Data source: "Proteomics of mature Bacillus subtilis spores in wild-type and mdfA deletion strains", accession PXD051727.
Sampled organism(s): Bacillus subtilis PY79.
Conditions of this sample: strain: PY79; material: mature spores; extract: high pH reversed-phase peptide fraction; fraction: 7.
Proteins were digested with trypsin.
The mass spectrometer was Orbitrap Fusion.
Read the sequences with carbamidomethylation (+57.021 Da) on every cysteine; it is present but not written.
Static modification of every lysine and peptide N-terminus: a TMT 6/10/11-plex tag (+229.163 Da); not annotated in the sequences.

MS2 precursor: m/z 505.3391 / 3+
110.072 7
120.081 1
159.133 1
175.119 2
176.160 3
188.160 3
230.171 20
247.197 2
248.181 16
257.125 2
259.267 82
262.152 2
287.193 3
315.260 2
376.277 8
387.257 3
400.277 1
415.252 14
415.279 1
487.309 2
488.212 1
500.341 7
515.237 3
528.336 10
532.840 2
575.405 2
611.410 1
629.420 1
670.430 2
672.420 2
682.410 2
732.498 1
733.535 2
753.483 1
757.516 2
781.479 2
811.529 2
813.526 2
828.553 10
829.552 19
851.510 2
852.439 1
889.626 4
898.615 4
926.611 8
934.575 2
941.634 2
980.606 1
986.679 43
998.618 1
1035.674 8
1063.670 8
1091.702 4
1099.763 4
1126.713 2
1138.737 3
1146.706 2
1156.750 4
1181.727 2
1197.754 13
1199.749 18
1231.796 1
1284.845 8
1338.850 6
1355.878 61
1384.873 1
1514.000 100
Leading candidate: GQIPGVKK
How sure: 99%
Modifications: only the fixed ones; Chemical formula: C61[13C]12H127N14[15N]3O16; Calculated monoisotopic mass: 1512.9960 Da; Share of listed intensity explained: 40%; Residues whose order the peaks leave open: none
Fragment ions: 376.277 [y1], 733.535 [y2], 889.626 [y4], 986.679 [y5], 1099.763 [y6], 287.193 [b1], 415.252 [b2], 528.336 [b3], 682.410 [b5], 781.479 [b6], 1138.737 [b7], 387.257 [a2], 500.341 [a3], 753.483 [a6], 1514.000 [p], 230.171 [intact tag]